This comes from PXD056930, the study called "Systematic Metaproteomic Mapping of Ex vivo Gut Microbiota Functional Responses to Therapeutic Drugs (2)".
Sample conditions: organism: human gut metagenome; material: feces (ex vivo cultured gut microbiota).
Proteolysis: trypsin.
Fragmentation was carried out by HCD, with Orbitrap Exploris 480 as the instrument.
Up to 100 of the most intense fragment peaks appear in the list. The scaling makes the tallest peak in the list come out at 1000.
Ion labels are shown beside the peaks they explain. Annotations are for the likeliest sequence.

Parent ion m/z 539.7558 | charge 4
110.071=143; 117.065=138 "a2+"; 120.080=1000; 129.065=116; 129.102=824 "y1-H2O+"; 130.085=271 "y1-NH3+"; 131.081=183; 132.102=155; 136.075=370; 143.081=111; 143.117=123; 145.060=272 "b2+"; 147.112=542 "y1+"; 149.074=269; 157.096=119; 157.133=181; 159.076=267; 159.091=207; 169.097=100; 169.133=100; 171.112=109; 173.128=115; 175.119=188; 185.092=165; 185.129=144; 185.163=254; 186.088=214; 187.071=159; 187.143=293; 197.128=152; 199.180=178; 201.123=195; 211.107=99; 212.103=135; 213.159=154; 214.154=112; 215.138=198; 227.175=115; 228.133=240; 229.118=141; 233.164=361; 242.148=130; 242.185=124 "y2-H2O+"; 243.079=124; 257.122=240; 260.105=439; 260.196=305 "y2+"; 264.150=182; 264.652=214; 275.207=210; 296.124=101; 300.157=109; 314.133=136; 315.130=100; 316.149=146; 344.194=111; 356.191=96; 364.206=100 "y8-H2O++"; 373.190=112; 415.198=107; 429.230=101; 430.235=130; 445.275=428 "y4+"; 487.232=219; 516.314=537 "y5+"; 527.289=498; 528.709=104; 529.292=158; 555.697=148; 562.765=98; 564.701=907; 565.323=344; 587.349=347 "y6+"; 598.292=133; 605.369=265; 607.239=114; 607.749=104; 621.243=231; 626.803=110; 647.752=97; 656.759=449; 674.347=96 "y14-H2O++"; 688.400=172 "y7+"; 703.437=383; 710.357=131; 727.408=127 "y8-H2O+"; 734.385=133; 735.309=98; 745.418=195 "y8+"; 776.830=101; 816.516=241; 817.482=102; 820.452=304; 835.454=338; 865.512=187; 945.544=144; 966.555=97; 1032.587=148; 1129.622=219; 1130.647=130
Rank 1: SGETEDATIADLAVGTAAGQIK plus a calcium ion in place of two protons (+37.947 Da), site not determined
Chance of being right: 0.40
Could also be: anything else 0.60
Observed mass: 2154.994 Da